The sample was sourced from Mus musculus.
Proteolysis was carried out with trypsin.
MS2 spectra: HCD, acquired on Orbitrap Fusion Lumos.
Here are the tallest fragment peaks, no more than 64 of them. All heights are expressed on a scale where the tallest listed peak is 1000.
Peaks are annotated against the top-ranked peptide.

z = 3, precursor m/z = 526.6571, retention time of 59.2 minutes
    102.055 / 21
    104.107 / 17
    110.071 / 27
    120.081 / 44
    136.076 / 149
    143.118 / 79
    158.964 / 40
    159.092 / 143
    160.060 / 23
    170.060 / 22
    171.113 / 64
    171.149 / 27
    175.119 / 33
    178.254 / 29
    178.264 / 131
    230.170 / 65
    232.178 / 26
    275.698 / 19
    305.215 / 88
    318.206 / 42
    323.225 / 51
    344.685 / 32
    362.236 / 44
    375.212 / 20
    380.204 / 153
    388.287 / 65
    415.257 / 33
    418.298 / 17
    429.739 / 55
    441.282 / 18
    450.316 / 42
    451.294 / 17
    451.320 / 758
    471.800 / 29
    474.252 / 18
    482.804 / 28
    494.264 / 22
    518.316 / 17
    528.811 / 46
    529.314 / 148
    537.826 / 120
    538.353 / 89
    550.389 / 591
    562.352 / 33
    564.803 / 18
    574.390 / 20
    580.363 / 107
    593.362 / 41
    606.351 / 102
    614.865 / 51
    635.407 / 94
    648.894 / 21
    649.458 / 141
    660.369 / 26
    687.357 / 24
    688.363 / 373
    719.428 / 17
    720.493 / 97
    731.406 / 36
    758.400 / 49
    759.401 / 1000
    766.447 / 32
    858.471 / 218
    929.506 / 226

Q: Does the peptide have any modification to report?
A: Yes. On the peptide: a TMTpro tag on the N-terminus and a TMTpro tag on K9.

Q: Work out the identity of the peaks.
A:
- 759.401: b4
- 451.320: y1
- 550.389: y2
- 688.363: b3
- 929.506: b6
- 858.471: b5
- 136.076: imm(Y)
- 649.458: y3
- 720.493: y4
- 305.215: intact tag
- 143.118: internal AV-CO
- 171.113: internal AV
- 362.236: b1
- 731.406: a4
- 660.369: a3
- 275.698: y2++

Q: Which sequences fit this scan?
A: (tmtpro)-GYYAVAVVK(tmtpro)
Assignment confidence: very strong

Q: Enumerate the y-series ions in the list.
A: y1, y2, y3 and y4.

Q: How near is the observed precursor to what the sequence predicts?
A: Expected m/z 526.6564; deviation +1.3 ppm.